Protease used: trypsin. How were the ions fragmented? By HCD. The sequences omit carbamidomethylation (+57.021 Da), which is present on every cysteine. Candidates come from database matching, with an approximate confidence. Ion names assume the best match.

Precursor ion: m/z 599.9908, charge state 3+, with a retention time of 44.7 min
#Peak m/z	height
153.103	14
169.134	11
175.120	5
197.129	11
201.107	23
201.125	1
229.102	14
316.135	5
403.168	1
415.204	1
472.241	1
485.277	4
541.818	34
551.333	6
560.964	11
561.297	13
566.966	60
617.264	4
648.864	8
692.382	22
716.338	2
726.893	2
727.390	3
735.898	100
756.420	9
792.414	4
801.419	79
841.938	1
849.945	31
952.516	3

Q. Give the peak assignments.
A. [(169.134, "a2"), (175.120, "y1"), (197.129, "b2"), (201.107, "internal PM-28"), (229.102, "internal PM"), (316.135, "internal PMS"), (403.168, "internal PMSS"), (415.204, "b4"), (485.277, "y8^2+"), (541.818, "y9^2+"), (561.297, "b11-18^2+"), (566.966, "y15^3+"), (617.264, "internal PMSSVD"), (648.864, "y11^2+"), (692.382, "y12^2+"), (716.338, "b7"), (726.893, "y13-18^2+"), (727.390, "y13-17^2+"), (735.898, "y13^2+"), (756.420, "y6"), (792.414, "y14-18^2+"), (801.419, "y14^2+"), (849.945, "y15^2+"), (952.516, "y8-17")]

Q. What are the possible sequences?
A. {"VPMSSVDLGRPVQAWR": "99%"}